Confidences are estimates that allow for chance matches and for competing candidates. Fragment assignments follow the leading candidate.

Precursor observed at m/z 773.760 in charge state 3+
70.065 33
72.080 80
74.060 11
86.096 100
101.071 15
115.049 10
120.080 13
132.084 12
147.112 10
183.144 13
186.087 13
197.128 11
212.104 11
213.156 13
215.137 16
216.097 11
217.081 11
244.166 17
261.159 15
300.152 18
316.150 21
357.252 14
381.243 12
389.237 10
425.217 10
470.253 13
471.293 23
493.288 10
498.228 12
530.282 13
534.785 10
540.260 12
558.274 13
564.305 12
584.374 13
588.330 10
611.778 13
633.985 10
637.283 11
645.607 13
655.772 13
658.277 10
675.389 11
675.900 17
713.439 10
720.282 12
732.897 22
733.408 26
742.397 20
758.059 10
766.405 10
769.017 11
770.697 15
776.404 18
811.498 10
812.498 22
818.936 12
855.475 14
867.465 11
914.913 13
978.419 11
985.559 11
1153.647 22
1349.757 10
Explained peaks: y1 (147.112) | y1^2+ (74.060) | y2 (244.166) | y3 (357.252) | y4 (471.293) | y5 (584.374) | y7 (811.498) | y11 (1153.647) | y13 (1349.757) | y13^2+ (675.389) | y14^2+ (732.897) | b2 (217.081) | b3 (316.150) | b5 (558.274) | b7 (742.397) | b8 (855.475) | b5-H2O (540.260) | a5 (530.282) | internal GG (115.049) | internal PV (197.128) | internal AID (300.152) | immonium P (70.065) | immonium V (72.080) | immonium L/I (86.096) | immonium Q (101.071)
Peptide: TDVLELAIDPVGGDIVQLNLPK (99%)
PTMs: none
Calculated monoisotopic mass: 2318.2733 Da
Intensity explained: 52%
Protein match: Membrane protein insertase YidC (yidC, P0A140)
Precursor neutral mass: 2318.258 Da

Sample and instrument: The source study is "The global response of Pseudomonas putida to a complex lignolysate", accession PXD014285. The sample material stems from Pseudomonas putida KT2440. Cell pellet proteins extracted, quantified by BioRad DC assay, reduced, alkylated, trypsin digested; 20 ug peptides analysed on Agilent 1290 UHPLC coupled to 6550 iFunnel Q-TOF. Recorded for this sample: strain: KT2440; material: cell pellet; time: 10 hours. Protease: trypsin. Instrument of acquisition: 6550 iFunnel Q-TOF LC/MS.